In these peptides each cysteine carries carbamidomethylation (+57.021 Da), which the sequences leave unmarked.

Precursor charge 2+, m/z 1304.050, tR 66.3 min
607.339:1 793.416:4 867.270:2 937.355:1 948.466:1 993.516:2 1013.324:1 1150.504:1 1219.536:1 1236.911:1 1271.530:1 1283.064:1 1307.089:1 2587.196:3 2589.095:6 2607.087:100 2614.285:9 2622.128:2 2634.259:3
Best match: GCDEM[Oxidation]QEAYTSYYTVADYPVTK
Assignment confidence: 0.60
Close rivals: another sequence or form, probability 0.40
Precursor neutral mass: 2606.085 Da
Peak identities: [(2607.09, "parent+"), (793.42, "y7+"), (993.52, "y9+"), (607.34, "y5+")]

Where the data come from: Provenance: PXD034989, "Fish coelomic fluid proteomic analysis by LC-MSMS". The peptides result from digestion with trypsin. Mass spectrometer: timsTOF Pro.